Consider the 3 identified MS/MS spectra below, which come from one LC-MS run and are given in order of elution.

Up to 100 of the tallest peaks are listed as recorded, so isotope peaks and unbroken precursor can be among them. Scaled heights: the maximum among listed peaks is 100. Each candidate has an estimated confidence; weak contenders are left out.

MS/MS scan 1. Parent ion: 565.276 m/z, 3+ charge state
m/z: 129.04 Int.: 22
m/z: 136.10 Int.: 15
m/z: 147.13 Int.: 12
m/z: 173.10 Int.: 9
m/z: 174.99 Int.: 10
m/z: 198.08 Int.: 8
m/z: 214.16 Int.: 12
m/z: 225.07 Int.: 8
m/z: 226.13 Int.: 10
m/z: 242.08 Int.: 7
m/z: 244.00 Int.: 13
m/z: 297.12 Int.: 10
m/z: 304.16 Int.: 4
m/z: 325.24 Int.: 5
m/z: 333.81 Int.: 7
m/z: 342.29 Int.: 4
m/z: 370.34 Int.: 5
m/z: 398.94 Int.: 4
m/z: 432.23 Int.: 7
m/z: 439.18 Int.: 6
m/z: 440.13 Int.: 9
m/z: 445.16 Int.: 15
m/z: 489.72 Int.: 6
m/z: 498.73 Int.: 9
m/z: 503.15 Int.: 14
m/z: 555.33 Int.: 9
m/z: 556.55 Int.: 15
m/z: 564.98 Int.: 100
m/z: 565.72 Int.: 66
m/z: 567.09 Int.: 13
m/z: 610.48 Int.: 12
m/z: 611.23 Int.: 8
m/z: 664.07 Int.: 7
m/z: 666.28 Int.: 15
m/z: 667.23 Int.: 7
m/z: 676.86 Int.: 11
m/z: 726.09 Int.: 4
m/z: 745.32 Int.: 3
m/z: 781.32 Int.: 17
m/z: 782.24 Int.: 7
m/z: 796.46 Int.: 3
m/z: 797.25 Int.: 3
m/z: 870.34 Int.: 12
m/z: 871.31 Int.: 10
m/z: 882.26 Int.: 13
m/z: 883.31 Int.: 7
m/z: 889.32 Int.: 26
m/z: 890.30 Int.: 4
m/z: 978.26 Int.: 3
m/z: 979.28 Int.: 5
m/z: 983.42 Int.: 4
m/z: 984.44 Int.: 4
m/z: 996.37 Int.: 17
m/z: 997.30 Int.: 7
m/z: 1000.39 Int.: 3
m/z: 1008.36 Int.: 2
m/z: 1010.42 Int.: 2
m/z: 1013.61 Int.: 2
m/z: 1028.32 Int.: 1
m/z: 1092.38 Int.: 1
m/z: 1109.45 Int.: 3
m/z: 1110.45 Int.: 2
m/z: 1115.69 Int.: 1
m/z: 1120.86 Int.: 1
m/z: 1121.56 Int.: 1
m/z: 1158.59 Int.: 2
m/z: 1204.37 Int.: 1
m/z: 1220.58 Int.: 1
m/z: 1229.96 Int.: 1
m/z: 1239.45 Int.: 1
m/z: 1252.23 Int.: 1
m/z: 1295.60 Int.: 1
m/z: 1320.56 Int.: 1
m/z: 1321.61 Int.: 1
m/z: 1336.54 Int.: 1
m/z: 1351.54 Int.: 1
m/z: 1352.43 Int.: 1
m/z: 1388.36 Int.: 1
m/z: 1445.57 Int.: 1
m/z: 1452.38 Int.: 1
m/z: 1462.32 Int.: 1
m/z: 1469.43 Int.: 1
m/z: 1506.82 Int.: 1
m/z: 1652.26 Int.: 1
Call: QNVDQLNTDYAKER
Match confidence: 99%
Modified residues: none; Cleavages seen: 11 of 13; Precursor neutral mass: 1692.806 Da
Peak assignments:
- y1, 174.99
- y2, 304.16
- y3, 432.23
- y4, 503.15
- y5, 666.28
- y5++, 333.81
- y6, 781.32
- y7, 882.26
- y8, 996.37
- y8++, 498.73
- y9, 1109.45
- y9++, 555.33
- y11, 1352.43
- y11++, 676.86
- y12++, 726.09
- b9, 1028.32
- y8-NH3, 979.28
- y8-H2O++, 489.72
- y9-NH3, 1092.38
- y10-NH3, 1220.58
- b4-H2O, 439.18
- b9-H2O, 1010.42
- a9, 1000.39
- imm(Y), 136.10
- y5 M+1, 667.23
- y6 M+1, 782.24
- y7 M+1, 883.31
- y8 M+1, 997.30
- y9 M+1, 1110.45

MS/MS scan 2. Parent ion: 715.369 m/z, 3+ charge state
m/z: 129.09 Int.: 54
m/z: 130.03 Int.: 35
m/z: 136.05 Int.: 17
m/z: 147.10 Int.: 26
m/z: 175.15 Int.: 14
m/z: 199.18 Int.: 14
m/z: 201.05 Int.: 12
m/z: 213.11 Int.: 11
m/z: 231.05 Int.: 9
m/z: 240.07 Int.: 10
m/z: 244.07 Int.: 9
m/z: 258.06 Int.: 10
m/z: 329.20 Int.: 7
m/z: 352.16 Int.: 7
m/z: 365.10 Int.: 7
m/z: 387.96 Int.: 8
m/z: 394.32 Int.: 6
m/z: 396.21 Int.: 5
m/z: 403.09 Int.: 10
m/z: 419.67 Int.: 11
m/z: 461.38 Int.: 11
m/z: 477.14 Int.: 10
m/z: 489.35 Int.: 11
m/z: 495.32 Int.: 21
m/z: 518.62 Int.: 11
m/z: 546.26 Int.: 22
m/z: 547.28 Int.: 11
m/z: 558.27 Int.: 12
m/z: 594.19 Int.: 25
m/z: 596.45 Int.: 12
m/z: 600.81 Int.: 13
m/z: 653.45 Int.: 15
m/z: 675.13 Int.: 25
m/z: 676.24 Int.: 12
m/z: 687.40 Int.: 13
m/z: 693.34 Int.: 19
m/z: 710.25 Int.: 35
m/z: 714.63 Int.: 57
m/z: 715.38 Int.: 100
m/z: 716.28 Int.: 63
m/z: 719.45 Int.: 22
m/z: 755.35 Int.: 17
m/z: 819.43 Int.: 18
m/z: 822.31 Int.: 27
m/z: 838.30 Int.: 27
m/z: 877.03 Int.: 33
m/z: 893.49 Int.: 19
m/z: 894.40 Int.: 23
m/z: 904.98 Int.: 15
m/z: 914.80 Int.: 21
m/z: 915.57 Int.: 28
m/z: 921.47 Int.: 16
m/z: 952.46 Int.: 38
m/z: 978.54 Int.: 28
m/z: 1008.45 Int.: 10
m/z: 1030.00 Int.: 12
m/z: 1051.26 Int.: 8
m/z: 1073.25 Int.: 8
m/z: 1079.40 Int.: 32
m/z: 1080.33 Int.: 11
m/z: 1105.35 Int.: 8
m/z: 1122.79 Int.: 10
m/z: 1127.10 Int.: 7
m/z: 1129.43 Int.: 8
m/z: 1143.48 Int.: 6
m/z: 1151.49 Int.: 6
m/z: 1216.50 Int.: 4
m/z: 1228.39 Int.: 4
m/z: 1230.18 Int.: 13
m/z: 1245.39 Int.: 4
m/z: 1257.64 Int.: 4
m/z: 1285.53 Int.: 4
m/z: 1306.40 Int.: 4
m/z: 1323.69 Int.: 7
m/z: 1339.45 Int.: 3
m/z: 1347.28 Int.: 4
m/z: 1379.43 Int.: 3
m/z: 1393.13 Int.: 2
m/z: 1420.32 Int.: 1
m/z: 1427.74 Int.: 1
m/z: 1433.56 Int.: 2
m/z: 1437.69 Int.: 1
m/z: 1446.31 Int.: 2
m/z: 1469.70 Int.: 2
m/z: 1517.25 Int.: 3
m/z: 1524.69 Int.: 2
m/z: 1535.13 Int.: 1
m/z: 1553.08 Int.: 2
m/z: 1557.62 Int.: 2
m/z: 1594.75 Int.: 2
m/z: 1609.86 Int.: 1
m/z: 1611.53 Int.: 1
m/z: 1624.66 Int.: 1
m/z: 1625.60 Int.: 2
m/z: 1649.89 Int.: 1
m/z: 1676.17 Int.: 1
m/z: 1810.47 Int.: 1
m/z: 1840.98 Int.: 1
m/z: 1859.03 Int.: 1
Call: DELHVVEAEGINYEGKTIK
Match confidence: 99%
Modified residues: none; Cleavages seen: 13 of 18; Precursor neutral mass: 2143.085 Da
Peak assignments:
- y1, 147.10
- y4, 489.35
- y5, 546.26
- y6, 675.13
- y7, 838.30
- y7++, 419.67
- y8, 952.46
- y15, 1649.89
- y16++, 894.40
- b4, 495.32
- b5, 594.19
- b6, 693.34
- b7, 822.31
- b8, 893.49
- b10, 1079.40
- b12, 1306.40
- b13, 1469.70
- y1-H2O, 129.09
- y13-H2O, 1433.56
- b15-H2O++, 819.43
- b4-H2O or y8++, 477.14
- y16+++ or b11++, 596.45
- imm(Y), 136.05
- y6 M+1, 676.24
- b10 M+1, 1080.33

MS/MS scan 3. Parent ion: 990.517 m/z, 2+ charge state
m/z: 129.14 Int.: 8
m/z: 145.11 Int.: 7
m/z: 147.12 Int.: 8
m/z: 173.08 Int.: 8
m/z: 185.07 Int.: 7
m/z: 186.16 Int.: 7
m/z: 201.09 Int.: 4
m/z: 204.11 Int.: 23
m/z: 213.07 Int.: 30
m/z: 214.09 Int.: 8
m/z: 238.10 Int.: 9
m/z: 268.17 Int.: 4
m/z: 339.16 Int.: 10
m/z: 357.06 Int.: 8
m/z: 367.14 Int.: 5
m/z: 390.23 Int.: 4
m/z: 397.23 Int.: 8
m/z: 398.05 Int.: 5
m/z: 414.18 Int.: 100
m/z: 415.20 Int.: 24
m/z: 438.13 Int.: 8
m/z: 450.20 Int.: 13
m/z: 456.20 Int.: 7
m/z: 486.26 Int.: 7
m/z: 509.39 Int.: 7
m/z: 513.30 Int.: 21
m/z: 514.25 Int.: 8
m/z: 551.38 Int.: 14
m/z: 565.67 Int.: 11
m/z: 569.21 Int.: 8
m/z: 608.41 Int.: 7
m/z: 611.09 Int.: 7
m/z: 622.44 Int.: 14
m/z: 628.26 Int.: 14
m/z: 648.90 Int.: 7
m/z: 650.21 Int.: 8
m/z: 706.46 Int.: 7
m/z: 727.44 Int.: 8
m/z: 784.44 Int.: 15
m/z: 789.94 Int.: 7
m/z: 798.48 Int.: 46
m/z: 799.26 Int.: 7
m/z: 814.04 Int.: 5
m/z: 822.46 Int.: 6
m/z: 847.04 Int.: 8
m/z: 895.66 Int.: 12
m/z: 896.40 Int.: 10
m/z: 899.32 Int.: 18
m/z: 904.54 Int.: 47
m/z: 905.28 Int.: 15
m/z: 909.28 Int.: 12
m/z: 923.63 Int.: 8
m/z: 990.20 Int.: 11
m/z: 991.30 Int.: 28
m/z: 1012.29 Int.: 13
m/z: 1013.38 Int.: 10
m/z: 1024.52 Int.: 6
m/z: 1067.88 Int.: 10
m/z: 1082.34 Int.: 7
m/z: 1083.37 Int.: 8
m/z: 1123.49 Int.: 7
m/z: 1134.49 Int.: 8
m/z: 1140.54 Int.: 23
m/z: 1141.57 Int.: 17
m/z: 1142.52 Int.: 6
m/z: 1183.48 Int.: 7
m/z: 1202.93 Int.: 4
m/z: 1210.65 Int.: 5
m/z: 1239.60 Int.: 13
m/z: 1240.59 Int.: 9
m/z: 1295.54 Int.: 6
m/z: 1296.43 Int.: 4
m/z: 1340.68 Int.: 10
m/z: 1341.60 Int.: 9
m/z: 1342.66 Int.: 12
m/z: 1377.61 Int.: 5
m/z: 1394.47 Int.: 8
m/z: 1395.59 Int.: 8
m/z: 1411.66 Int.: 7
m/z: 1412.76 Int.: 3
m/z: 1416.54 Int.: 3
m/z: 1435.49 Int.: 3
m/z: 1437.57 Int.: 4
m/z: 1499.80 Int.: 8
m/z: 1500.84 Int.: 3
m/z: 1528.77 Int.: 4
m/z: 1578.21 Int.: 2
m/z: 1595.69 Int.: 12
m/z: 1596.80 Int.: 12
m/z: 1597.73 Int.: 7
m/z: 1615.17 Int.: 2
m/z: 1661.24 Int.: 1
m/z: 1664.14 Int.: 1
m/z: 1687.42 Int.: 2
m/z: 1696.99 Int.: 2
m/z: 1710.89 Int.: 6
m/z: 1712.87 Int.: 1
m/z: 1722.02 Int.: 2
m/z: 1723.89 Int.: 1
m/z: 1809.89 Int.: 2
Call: TAPDPSATVQLDGVDVPLGK
Match confidence: 99%
Modified residues: none; Cleavages seen: 16 of 19; Precursor neutral mass: 1979.019 Da
Peak assignments:
- y1, 147.12
- y2, 204.11
- y4, 414.18
- y5, 513.30
- y6, 628.26
- y7, 727.44
- y8, 784.44
- y9, 899.32
- y10, 1012.29
- y11, 1140.54
- y12, 1239.60
- y13, 1340.68
- y14, 1411.66
- y14++, 706.46
- y16, 1595.69
- y16++, 798.48
- y17, 1710.89
- y18++, 904.54
- b2, 173.08
- b6, 569.21
- y1-H2O, 129.14
- y4-NH3, 397.23
- y11-NH3, 1123.49
- y17-H2O++, 847.04
- b4-H2O, 367.14
- b9-H2O, 822.46
- a2, 145.11
- a4, 357.06
- y4 M+1, 415.20
- y5 M+1, 514.25
- y10 M+1, 1013.38
- y11 M+1, 1141.57
- y12 M+1, 1240.59
- y13 M+1, 1341.60
- y14 M+1, 1412.76
- y16 M+1, 1596.80

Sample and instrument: The sample was prepared from Xenopus laevis. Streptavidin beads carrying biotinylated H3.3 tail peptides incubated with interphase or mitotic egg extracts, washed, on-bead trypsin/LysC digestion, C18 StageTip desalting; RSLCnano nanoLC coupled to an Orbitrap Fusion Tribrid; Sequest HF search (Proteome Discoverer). Sample conditions: material: egg extract; extract: biotinylated H3.3 N-terminal tail peptide pull-down, streptavidin beads. Protein digestion was performed with trypsin. Ions fragmented via HCD. The fragment scans are low resolution (about ±0.5 m/z).